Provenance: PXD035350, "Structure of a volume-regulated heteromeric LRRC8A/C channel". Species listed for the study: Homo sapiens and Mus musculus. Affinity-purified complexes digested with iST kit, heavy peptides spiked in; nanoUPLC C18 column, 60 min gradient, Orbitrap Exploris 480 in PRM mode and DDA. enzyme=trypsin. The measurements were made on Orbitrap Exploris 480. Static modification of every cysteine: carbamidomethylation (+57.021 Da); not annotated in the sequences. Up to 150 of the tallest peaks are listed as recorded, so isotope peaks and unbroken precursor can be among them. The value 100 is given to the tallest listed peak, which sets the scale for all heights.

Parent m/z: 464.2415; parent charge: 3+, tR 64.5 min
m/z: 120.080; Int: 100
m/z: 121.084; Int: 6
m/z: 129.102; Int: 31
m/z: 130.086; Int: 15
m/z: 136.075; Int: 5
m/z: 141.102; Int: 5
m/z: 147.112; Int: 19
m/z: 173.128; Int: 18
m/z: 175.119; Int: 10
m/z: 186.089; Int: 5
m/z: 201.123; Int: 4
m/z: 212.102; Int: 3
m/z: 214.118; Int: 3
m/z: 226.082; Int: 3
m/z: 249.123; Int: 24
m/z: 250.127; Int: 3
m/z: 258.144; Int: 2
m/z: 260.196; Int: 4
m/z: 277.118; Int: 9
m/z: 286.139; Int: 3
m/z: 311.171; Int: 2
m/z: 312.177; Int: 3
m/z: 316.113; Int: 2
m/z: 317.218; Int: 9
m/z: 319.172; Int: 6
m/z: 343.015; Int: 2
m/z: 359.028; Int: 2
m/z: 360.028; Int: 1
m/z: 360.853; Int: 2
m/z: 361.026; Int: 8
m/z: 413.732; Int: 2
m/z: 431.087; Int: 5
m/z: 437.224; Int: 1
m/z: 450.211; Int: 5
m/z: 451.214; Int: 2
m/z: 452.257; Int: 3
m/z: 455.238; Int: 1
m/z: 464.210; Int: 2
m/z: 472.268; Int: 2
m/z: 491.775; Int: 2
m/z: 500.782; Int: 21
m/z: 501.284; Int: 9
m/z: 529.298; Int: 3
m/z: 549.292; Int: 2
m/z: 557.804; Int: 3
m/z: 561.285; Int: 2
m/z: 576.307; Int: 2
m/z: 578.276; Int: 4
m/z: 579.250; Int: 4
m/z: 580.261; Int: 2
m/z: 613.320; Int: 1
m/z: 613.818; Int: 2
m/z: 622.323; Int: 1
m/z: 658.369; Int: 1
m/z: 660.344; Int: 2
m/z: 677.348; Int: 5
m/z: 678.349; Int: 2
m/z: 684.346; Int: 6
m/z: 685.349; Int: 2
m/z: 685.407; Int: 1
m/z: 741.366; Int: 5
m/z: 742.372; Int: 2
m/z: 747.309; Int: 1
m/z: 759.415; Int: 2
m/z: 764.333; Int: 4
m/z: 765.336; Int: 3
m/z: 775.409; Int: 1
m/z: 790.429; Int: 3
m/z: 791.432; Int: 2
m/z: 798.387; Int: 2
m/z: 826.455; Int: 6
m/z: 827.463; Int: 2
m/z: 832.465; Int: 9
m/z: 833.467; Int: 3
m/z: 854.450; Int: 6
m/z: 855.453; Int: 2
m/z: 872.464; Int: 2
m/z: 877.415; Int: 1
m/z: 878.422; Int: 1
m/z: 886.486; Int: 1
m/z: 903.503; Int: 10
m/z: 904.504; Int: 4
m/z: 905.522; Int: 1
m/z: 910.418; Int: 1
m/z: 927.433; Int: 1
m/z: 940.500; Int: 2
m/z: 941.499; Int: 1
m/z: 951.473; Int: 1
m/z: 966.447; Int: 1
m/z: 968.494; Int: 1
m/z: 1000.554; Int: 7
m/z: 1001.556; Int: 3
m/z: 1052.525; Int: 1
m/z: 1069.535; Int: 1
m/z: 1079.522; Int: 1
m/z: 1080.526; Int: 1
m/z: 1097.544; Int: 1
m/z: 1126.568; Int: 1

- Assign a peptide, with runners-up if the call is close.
    FENPAFRPDGLK (very high, 99%)

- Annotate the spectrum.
  y1: 147.112
y2: 260.196
y3: 317.218
y5: 529.298
y7: 832.465
y8: 903.503
y8^2+: 452.257
y9: 1000.554
y9^2+: 500.782
y10^2+: 557.804
y11^2+: 622.323
b2: 277.118
y1-18: 129.102
y1-17: 130.086
y9-18^2+: 491.775
y10-17^2+: 549.292
y11-18^2+: 613.320
a2: 249.123
int. NP: 212.102
int. DGL: 286.139
int. PAFR: 472.268
int. PAFRPD: 684.346
imm F: 120.080
imm F iso1: 121.084
a2 iso1: 250.127
y9^2+ iso1: 501.284
y11-18^2+ iso1: 613.818
int. PAFRPD iso1: 685.349
y7 iso1: 833.467
y8 iso1: 904.504
y9 iso1: 1001.556

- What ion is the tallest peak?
  m/z 120.080 is due to imm F, that is, the immonium ion of phenylalanine.

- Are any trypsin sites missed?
  Zero.